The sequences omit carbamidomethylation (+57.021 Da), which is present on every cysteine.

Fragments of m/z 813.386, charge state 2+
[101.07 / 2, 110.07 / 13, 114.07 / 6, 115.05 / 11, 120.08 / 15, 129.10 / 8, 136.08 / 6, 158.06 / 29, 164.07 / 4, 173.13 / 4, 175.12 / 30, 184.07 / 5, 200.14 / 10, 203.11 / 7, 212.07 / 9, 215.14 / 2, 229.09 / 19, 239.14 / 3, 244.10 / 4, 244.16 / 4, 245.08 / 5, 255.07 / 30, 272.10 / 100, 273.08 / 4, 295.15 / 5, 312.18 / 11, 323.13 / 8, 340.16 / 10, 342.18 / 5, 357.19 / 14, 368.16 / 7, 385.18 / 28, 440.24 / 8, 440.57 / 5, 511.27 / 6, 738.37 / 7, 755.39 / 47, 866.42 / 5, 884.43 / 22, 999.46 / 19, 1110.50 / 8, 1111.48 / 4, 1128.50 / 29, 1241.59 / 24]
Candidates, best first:
1. (carb)-NNLLEDEPFAQHR (probable, 85%)
Elemental formula: C69H104N22O24; Intensity explained: 79%; Bonds covered: 11 of 12; Measured neutral mass: 1624.757 Da
Labelled peaks: {"101.07": "imm(Q)", "110.07": "imm(H)", "120.08": "imm(F)", "158.06": "b1+", "175.12": "y1+", "244.10": "a2+", "245.08": "int ED", "255.07": "b2-NH3+", "272.10": "b2+", "295.15": "y2-NH3+", "312.18": "y2+", "357.19": "a3+", "368.16": "b3-NH3+", "385.18": "b3+", "440.24": "y3+", "511.27": "y4+", "738.37": "y6-NH3+", "755.39": "y6+", "866.42": "y7-H2O+", "884.43": "y7+", "999.46": "y8+", "1110.50": "y9-H2O+", "1111.48": "y9-NH3+", "1128.50": "y9+", "1241.59": "y10+"}

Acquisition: The sample under study is from Rattus norvegicus. Sample details: method: nanoLC-MS/MS, data-dependent acquisition, label-free. Proteins were proteolysed with trypsin.